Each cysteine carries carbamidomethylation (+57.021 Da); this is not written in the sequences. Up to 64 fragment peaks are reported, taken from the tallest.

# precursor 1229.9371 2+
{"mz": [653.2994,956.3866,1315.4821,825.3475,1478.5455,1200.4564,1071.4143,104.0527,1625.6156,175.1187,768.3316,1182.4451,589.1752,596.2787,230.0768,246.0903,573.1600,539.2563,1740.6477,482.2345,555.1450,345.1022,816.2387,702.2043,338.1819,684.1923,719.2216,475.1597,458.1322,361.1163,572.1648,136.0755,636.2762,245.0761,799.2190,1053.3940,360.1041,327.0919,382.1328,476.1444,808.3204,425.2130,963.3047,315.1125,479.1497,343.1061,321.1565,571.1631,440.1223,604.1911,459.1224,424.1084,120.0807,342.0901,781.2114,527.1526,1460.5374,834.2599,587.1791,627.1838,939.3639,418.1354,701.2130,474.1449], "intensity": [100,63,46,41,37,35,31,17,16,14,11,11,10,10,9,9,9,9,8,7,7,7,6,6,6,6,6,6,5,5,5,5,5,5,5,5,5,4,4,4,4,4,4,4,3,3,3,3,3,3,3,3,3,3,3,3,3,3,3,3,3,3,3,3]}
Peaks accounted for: 175.1187 = y1 +R, 338.1819 = y2 +Y, 425.2130 = y3 +S, 482.2345 = y4 +G, 539.2563 = y5 +G, 596.2787 = y6 +G, 653.2994 = y7 +G, 768.3316 = y8 +D, 825.3475 = y9 +G, 956.3866 = y10 +M, 1071.4143 = y11 +D, 1200.4564 = y12 +E, 1315.4821 = y13 +D, 1478.5455 = y14 +Y, 1625.6156 = y15 +F, 1740.6477 = y16 +D, 246.0903 = b3 +GGM, 475.1597 = b5 +ND, 834.2599 = b8 +DED, 321.1565 = y2-NH3, 636.2762 = y7-NH3, 808.3204 = y9-NH3, 939.3639 = y10-NH3, 1053.3940 = y11-H2O, 1182.4451 = y12-H2O, 1460.5374 = y14-H2O, 343.1061 = b4-NH3, 458.1322 = b5-NH3, 573.1600 = b6-NH3, 701.2130 = b7-H2O, 702.2043 = b7-NH3, 816.2387 = b8-H2O, 963.3047 = b9-H2O, 230.0768 = int(ND), 245.0761 = int(DE), 342.0901 = int(DDE-H2O), 345.1022 = int(NDD), 360.1041 = int(DDE), 361.1163 = int(MND), 418.1354 = int(GMND), 474.1449 = int(NDDE), 476.1444 = int(MNDD), 104.0527 = imm M, 120.0807 = imm F, 136.0755 = imm Y
Top hit: GGMNDDEDFYDEDMGDGGGGSYR (prob. 98%)
Monoisotopic mass: 2457.8598 Da; Bond coverage: 18 of 22; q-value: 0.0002; Neutral mass: 2457.860 Da; Order not shown by the fragments: G1-M3, N4-D5, D6-E7

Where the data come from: Digestion: trypsin. Recorded on Orbitrap Fusion Lumos.